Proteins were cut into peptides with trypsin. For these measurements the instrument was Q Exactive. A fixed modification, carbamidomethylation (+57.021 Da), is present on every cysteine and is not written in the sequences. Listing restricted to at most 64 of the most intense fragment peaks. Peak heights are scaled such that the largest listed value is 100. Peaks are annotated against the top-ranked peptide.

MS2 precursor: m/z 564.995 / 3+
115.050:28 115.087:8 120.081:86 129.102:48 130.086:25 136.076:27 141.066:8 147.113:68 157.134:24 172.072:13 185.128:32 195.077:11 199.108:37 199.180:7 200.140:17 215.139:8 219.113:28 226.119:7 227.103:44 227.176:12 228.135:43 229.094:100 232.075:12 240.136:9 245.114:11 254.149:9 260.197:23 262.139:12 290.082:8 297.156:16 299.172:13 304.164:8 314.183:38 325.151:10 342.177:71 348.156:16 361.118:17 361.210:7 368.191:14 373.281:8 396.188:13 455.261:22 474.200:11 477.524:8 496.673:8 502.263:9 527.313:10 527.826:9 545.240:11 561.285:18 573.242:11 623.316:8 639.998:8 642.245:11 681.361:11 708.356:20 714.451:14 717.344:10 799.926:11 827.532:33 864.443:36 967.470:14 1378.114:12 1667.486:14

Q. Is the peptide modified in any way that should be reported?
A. Modifications to report: none.

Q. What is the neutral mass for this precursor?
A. 1691.963 Da. Working: subtract the proton mass 1.00728 from the m/z, then multiply by 3.

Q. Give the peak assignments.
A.
229.094 → b(3)
342.177 → b(4)
147.113 → y(1)
129.102 → y(1)-H2O
314.183 → a(4)
827.532 → y(7)
115.050 → b(2)
130.086 → y(1)-NH3
260.197 → y(2)
455.261 → LNNL internal
714.451 → y(6)
396.188 → b(5)-NH3
299.172 → NIA internal
681.361 → PELNNL internal
527.313 → y(9)^2
325.151 → b(4)-NH3
623.316 → b(7)-NH3
373.281 → y(3)

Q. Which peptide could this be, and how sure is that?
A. GGNIALNPELNNLIIK, 99%
Probable second peptide in the scan: ACEIANAVGVFAEVDK, charge 3, m/z 564.95; its peaks: b(2) 232.075, y(2) 262.139, b(3) 361.118, y(3) 361.210, b(4) 474.200, b(5) 545.240, y(5) 561.285, y(6) 708.356, y(8) 864.443